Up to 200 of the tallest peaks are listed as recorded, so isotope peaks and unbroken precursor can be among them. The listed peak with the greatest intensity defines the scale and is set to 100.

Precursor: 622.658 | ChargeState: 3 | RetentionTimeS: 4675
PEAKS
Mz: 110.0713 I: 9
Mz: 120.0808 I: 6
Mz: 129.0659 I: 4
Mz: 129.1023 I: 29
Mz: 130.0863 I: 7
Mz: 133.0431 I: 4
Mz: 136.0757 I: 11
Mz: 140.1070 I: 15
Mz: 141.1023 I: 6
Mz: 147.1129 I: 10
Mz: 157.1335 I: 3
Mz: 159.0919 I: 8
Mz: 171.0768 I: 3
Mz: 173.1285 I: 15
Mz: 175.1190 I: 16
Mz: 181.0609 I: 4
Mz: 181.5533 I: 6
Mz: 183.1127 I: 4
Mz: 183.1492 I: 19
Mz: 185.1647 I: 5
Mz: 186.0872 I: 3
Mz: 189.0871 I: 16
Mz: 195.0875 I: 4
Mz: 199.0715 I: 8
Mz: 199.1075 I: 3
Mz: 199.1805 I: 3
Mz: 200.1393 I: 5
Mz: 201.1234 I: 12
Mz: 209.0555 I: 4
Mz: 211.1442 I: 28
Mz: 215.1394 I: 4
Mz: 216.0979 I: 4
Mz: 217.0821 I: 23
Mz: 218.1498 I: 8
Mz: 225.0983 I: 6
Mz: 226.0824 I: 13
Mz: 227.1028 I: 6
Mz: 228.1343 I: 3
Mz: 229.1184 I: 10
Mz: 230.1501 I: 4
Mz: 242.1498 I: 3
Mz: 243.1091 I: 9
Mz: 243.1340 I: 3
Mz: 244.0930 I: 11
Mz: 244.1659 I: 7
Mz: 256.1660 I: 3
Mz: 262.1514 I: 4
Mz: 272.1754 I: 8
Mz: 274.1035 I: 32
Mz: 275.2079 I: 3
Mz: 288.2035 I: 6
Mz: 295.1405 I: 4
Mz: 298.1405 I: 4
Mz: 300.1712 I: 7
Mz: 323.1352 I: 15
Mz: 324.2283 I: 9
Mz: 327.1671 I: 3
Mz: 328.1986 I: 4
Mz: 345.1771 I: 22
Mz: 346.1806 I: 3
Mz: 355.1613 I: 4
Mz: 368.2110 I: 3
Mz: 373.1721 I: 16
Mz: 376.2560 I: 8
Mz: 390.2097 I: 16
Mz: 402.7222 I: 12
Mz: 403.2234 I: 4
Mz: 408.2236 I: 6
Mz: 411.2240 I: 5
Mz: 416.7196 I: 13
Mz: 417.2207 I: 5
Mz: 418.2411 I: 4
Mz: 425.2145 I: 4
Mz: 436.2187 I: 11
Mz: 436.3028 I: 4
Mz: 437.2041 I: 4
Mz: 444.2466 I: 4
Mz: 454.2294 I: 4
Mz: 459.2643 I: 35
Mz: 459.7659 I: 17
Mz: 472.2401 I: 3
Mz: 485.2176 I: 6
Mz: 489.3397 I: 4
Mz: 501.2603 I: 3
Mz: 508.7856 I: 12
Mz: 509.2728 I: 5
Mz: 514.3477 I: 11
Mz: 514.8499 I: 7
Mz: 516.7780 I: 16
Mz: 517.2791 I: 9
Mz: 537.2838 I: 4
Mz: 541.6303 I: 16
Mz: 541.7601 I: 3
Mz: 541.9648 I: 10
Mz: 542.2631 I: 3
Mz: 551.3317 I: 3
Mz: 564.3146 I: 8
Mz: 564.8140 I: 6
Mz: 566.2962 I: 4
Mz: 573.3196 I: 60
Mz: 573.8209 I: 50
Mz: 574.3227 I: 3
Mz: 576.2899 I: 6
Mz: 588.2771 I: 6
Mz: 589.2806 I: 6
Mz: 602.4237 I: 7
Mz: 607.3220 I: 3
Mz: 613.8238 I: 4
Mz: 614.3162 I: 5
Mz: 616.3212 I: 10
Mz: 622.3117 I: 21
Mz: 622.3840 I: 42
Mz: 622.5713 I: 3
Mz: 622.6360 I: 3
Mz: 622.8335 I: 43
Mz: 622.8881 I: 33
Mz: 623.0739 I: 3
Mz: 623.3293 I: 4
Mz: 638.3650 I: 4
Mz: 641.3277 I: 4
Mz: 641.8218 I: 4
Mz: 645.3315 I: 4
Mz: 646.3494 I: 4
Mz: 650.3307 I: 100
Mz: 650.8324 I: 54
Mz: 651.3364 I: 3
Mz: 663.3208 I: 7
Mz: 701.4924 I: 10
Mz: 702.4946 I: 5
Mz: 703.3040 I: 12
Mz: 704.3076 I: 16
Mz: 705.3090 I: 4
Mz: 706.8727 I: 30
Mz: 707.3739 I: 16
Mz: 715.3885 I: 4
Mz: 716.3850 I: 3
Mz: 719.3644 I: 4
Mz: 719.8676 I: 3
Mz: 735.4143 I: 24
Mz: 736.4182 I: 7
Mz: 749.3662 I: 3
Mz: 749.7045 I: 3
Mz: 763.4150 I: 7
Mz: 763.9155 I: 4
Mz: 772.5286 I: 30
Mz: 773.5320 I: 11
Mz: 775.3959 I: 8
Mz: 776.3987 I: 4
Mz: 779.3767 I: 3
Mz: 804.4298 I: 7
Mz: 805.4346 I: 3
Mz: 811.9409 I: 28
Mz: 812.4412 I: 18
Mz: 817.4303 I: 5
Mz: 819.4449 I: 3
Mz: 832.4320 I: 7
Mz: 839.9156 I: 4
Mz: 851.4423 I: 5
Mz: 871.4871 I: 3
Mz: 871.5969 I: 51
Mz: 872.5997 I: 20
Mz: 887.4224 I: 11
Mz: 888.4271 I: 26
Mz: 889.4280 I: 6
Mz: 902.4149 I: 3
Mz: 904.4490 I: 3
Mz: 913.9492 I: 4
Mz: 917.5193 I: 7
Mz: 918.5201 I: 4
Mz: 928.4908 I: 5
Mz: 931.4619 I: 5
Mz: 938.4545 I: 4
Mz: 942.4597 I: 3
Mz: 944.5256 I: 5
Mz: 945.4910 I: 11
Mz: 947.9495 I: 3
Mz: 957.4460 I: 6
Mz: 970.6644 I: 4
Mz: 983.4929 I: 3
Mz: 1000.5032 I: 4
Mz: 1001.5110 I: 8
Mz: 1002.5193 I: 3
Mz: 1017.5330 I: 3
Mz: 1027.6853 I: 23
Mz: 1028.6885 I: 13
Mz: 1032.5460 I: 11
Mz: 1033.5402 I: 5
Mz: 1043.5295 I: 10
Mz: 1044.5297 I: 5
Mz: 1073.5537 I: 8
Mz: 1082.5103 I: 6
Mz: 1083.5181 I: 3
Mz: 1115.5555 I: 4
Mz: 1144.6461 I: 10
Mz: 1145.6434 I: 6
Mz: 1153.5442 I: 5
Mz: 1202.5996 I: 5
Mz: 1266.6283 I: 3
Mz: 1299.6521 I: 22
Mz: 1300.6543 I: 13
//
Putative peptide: ENPLLPEEEEQRAIAK (0.99)
Formula: C80H132N22O29
Calculated monoisotopic mass: 1864.9531 Da
Bonds covered: 8 of 15
Protein match: Eukaryotic translation initiation factor 4 gamma 2 (EIF4G2, P78344)
Stretches of unproven order: E1-N2, E8-I14
Assignments:
129.1023: y1-H2O
130.0863: y1-NH3
147.1129: y1
200.1393: y2-H2O
201.1234: y2-NH3
216.0979: a2
218.1498: y2
226.0824: b2-H2O
244.0930: b2
256.1660: internal AIA
323.1352: b3-H2O
324.2283: internal PLL
436.2187: b4-H2O
437.2041: b4-NH3
454.2294: b4
537.2838: y9^2+
541.6303: y14^3+
541.9648: y14^3+ isotope
641.3277: y11-H2O^2+
646.3494: b6-H2O
650.3307: y11^2+
650.8324: y11^2+ isotope
651.3364: y11^2+ 2nd isotope
706.8727: y12^2+
707.3739: y12^2+ isotope
763.4150: y13^2+
763.9155: y13^2+ isotope
775.3959: b7-H2O
776.3987: b7-H2O isotope
811.9409: y14^2+
812.4412: y14^2+ isotope
904.4490: b8-H2O
1073.5537: y9
1202.5996: y10
1299.6521: y11
1300.6543: y11 isotope
Further peaks fit a co-eluting peptide: SEGVVAVLLTKK (2+), giving b2 217.0821, b3 274.1035, y2 275.2079, b4 373.1721, y3 376.2560, b5 472.2401, y4 489.3397, y5 602.4237, y6 701.4924, y7 772.5286, y8 871.5969, y9 970.6644, y10 1027.6853

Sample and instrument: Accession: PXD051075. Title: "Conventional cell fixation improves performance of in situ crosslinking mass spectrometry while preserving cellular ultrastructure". Species in the dataset: Escherichia coli and Homo sapiens. Sample conditions: strain: A549; material: cells; treatment: 4% formaldehyde fixation; dose: 1 mM labeling reagent; time: 30 min labeling; medium: Ham's F-12K with 10% FBS. Peptides were generated by digestion with trypsin. Instrument: Orbitrap Eclipse, HCD.